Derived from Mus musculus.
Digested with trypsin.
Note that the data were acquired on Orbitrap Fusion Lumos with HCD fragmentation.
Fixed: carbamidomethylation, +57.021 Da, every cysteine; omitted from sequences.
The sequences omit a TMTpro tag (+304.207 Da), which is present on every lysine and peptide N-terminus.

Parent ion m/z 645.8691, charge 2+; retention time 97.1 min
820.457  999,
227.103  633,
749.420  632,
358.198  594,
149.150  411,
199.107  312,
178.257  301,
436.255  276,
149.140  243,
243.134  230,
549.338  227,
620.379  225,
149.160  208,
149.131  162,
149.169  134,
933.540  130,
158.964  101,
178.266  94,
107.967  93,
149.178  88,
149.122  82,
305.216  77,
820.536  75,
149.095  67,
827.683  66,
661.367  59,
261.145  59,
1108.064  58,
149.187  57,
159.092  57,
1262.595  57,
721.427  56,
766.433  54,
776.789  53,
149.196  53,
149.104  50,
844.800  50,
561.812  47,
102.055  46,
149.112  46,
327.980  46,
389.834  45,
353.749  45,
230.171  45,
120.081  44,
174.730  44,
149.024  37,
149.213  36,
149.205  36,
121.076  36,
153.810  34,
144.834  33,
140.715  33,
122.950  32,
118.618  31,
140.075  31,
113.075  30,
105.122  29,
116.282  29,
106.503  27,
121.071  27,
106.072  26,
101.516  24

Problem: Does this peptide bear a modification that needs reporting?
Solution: No modification to report.

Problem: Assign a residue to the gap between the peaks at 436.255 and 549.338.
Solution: The peaks are 113.083 apart, matching leucine or isoleucine (L/I) with residue mass 113.084.

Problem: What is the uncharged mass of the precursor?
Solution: The m/z less the proton mass (1.00728), all multiplied by 2, is 1289.724 Da.

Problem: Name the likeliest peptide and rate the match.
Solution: MIAEAIPEL
Estimated confidence: confident, 99%

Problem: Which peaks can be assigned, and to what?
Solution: 102.06 imm. E, 199.11 int PE-CO, 227.10 int PE, 243.13 y2-H2O, 261.15 y2, 305.22 cleaved tag, 358.20 y3, 436.26 b1, 549.34 b2, 620.38 b3, 721.43 a4, 749.42 b4, 820.46 b5, 933.54 b6

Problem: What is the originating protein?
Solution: Malate dehydrogenase, mitochondrial (Mdh2, P08249), residues 315 to 323.